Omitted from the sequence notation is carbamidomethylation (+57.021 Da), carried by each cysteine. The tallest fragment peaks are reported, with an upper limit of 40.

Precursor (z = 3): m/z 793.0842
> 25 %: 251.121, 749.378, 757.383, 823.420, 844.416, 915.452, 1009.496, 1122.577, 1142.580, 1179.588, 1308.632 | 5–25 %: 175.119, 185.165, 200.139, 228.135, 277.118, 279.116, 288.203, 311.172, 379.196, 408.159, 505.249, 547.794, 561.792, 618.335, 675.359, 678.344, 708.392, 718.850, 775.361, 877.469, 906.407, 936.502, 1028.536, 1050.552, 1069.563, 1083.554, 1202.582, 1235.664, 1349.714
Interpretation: NPVMVHAPYLLNLASPNEELR
Conf.: very strong, 99%
Calculated mass: 2376.2260 Da
Precursor error: +2.0 ppm
Share of listed intensity explained: 61%
Backbone bonds with an ion: 12 of 20
Protein: Probable endonuclease 4 (nfo, O67551)
Protein's organism: Aquifex aeolicus
Measured neutral mass: 2376.231 Da
Order not shown by the fragments: N1-V3, M4-H6, P8-Y9, P16-E19
Annotation: {"175.119": "y1", "200.139": "internal LN-CO", "228.135": "internal LN", "288.203": "y2", "311.172": "b3", "379.196": "y6^2+", "505.249": "b9^2+", "561.792": "b10^2+", "618.335": "b11^2+", "675.359": "b12^2+", "678.344": "b6", "749.378": "b7", "757.383": "y6", "844.416": "y7", "915.452": "y8", "1009.496": "b9", "1028.536": "y9", "1122.577": "b10", "1142.580": "y10", "1235.664": "b11", "1349.714": "b12"}
Probably mixed in: MFEENLDFETALK (2+), giving b2 279.116, b3 408.159, y6 708.392, y7 823.420, y8 936.502, y9 1050.552, y10 1179.588, y11 1308.632

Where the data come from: organism=Aquifex aeolicus. Sample conditions: strain: VF5; material: cells; medium: SME mineral medium with thiosulfate under H2/CO2; time: late exponential phase; extract: total protein extract (5% SDS), S-Trap digestion. Digestion enzyme: trypsin. Peptides were fragmented with HCD and the spectra were recorded on Q Exactive.